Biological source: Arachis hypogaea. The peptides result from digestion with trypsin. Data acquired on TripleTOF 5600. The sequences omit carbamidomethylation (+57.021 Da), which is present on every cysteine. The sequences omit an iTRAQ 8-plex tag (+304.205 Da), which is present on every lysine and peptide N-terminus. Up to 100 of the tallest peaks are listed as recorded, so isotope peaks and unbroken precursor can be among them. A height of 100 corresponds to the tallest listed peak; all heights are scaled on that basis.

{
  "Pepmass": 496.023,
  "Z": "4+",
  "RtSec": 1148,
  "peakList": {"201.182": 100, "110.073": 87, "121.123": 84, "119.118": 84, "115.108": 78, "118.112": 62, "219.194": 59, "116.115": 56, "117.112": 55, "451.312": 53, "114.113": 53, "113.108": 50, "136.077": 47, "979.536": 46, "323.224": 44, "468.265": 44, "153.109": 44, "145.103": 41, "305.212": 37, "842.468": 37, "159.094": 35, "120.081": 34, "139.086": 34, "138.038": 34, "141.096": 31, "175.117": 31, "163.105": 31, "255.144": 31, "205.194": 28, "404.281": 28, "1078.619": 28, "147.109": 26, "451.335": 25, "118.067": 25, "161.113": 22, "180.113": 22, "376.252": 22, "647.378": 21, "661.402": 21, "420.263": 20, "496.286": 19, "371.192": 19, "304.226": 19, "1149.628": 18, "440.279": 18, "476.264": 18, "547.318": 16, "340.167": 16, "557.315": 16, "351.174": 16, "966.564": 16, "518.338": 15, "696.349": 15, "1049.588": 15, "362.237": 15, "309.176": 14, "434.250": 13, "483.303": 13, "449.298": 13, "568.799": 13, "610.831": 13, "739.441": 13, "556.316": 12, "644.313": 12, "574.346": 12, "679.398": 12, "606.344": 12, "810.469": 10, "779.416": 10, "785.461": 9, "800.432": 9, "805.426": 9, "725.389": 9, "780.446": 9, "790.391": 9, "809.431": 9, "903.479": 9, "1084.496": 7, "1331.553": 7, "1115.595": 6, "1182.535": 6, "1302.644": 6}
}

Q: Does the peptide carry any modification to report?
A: Yes, the peptide carries oxidation on M11.

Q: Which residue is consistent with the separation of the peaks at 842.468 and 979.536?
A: A residue mass of 137.059, that of histidine (H), matches the observed gap of 137.068.

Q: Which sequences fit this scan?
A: YIFGGHVAAYM[Oxidation]K - almost certain

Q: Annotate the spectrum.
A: 451.312 -> y1 +K, 903.479 -> y5, 468.265 -> b1 +Y, 785.461 -> b4 +IFG, 842.468 -> b5 +G, 979.536 -> b6 +H, 1078.619 -> b7 +V, 1149.628 -> b8 +A, 610.831 -> b9 2+ +A, 440.279 -> a1, 351.174 -> int(GGHV), 110.073 -> H immonium, 136.077 -> Y immonium, 305.212 -> cleaved tag, 113.108 -> tag reporter, 114.113 -> tag reporter, 115.108 -> tag reporter, 116.115 -> tag reporter, 117.112 -> tag reporter, 118.112 -> tag reporter, 119.118 -> tag reporter

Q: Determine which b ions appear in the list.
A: b1, b4, b5, b6, b7, b8 and b9.

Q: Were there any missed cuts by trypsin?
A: The peptide contains none.

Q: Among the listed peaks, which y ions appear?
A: y1 and y5.